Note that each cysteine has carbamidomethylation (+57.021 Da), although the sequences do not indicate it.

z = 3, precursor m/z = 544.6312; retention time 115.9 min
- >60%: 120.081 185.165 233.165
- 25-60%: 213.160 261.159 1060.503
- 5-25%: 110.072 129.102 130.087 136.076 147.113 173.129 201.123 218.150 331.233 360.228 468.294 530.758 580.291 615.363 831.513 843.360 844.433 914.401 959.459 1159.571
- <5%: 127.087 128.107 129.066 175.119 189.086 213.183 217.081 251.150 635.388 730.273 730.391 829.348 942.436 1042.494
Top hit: FLVLVTDNDFHLAK - 0.99
Modified residues: none
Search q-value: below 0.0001
Organism: Mus musculus
Residues whose order the peaks leave open: F1-L2
What each peak is: 110.072: imm H | 120.081: imm F | 129.102: y1-H2O | 130.087: y1-NH3 | 147.113: y1 | 185.165: int. LV-CO | 189.086: int. TD-CO | 201.123: y2-NH3 | 213.160: int. LV | 217.081: int. TD | 218.150: y2 | 233.165: a2 | 251.150: int. HL | 261.159: b2 | 331.233: y3 | 360.228: b3 | 468.294: y4 | 530.758: y9 2+ | 580.291: y10 2+ | 615.363: y5 | 730.391: y6 | 844.433: y7 | 942.436: y8-NH3 | 959.459: y8 | 1042.494: y9-H2O | 1060.503: y9 | 1159.571: y10

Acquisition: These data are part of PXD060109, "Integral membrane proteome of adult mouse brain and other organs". The sample originates from Mus musculus. The sample: genotype: wild type; material: lung; extract: integral membrane fraction (carbonate-extracted); time: adult. Peptides were generated by digestion with trypsin.